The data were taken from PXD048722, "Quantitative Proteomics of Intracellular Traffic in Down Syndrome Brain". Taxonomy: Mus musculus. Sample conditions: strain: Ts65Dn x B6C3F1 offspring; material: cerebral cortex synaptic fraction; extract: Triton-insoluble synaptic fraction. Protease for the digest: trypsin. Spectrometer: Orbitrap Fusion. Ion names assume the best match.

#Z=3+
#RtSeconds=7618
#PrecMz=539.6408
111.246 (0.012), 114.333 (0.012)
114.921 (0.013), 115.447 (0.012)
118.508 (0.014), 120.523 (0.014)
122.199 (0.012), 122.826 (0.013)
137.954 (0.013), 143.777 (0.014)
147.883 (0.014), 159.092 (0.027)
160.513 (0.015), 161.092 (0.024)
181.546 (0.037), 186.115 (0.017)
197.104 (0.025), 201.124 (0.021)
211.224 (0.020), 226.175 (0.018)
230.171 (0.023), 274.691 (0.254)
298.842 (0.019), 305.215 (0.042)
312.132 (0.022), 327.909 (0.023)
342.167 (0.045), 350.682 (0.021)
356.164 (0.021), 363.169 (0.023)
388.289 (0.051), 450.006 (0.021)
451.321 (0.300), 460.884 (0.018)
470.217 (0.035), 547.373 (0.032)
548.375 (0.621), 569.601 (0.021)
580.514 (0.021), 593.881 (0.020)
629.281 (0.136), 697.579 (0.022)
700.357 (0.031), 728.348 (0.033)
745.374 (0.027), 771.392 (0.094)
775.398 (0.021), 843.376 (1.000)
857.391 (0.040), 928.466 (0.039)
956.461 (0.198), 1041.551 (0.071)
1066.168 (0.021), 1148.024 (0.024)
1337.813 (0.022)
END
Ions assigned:
  451.321 y1
  548.375 y2
  274.691 y2(2+)
  629.281 b5
  728.348 b6
  843.376 b7
  956.461 b8
  197.104 b2-NH3
  312.132 b3-NH3
  356.164 b6-NH3(2+)
  470.217 b8-NH3(2+)
  700.357 a6
  928.466 a8
  159.092 Imm-W
  305.215 cleaved tag
Rank 1: GRDWNVDLIPK[+304.2071], confident
Molecular formula: C67[13C]7H118N18[15N]2O20 | Theoretical neutral mass: 1615.9007 Da | Bond coverage: 6 of 10 | Precursor neutral mass: 1615.901 Da | Order not fixed by the main ion series: G1-N5